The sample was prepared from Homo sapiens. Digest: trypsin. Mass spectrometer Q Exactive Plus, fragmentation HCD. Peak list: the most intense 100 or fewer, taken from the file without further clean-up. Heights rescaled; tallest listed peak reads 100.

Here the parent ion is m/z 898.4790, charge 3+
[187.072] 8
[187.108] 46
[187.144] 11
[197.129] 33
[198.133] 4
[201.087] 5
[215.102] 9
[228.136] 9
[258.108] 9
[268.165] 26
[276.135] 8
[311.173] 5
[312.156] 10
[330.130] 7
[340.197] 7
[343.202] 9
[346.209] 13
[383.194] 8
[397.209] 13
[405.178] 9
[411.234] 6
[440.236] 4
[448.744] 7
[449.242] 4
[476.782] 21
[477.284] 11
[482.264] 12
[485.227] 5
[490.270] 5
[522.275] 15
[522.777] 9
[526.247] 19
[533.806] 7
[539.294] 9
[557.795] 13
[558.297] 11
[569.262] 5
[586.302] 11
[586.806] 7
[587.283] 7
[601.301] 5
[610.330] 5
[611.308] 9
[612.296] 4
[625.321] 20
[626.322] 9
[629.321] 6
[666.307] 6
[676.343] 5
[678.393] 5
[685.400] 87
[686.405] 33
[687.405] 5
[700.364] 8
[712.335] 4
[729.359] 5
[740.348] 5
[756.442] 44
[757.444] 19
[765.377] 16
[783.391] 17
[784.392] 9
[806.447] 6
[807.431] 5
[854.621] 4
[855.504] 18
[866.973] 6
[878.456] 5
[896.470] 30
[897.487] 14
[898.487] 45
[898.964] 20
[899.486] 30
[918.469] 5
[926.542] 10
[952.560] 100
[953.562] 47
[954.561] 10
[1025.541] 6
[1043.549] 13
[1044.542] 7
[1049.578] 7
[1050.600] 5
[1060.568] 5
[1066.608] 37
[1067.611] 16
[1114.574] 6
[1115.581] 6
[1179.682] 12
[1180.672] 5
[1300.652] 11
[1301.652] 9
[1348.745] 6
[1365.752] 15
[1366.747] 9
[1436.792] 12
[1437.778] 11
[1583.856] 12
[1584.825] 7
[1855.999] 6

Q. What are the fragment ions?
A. 187.072 (int(GE)) | 187.108 (a2) | 197.129 (int(VP)) | 198.133 (int(VP) M+1) | 201.087 (int(AE)) | 215.102 (b2) | 228.136 (int(LN)) | 258.108 (int(AGE)) | 268.165 (int(PVA)) | 276.135 (int(FAG)) | 311.173 (int(NPV)) | 312.156 (b3) | 330.130 (int(AEE)) | 340.197 (int(PK(gg))) | 343.202 (y5^2) | 346.209 (y3) | 397.209 (int(PVAE)) | 405.178 (int(FAGE)) | 411.234 (int(APK(gg))) | 476.782 (y8^2) | 477.284 (y8^2 M+1) | 482.264 (b5) | 533.806 (y9^2) | 539.294 (int(PK(gg)AQ)) | 611.308 (b6) | 625.321 (int(PVAEEV)) | 626.322 (int(PVAEEV) M+1) | 678.393 (int(PVAPK(gg)A)) | 685.400 (y5) | 686.405 (y5 M+1) | 687.405 (y5 M+2) | 740.348 (b7) | 756.442 (y6) | 757.444 (y6 M+1) | 855.504 (y7) | 952.560 (y8) | 953.562 (y8 M+1) | 954.561 (y8 M+2) | 1049.578 (y9-17) | 1066.608 (y9) | 1067.611 (y9 M+1) | 1179.682 (y10) | 1348.745 (y12-17) | 1365.752 (y12) | 1366.747 (y12 M+1) | 1436.792 (y13) | 1583.856 (y14)

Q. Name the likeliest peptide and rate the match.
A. DVPVAEEVSALFAGELNPVAPK(gg)AQK (confident, 98%)

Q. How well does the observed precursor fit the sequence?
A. Theoretical m/z 898.4763; mass error +3.0 ppm.

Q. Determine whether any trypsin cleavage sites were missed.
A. No.

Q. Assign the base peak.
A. It is y8 at m/z 952.560: the last 8 residues (PVAPKAQK), charge 1+.